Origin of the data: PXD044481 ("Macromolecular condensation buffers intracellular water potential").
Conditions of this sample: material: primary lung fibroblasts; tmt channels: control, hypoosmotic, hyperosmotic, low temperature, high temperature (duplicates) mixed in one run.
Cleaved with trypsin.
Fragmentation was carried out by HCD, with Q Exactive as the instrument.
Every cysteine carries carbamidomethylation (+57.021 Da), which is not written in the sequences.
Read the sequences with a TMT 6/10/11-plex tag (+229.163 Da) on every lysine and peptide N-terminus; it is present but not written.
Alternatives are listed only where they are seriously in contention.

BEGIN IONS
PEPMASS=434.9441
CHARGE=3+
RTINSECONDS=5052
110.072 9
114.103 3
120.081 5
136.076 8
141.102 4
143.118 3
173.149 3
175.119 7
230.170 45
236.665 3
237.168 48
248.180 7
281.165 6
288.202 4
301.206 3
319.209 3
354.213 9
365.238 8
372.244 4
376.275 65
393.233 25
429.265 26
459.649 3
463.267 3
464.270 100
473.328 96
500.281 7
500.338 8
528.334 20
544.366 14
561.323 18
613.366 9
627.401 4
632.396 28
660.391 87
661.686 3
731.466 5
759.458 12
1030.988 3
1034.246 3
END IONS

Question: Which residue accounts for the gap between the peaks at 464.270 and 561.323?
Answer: The gap is 97.053, which matches proline (P), residue mass 97.053.

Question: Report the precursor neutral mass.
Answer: Multiplying (m/z − 1.00728) by 3 gives a neutral mass of 1301.810 Da.

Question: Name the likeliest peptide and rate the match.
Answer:
1. YAPVVAPK - almost certain

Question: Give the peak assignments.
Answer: 464.27 is b2 | 473.33 is y2 | 660.39 is b4 | 376.28 is y1 | 237.17 is y2++ | 230.17 is cleaved tag | 632.40 is a4 | 429.27 is p-NH3+++ | 393.23 is b1 | 561.32 is b3 | 544.37 is y3 | 759.46 is b5 | 136.08 is immonium Y | 365.24 is a1 | 731.47 is a5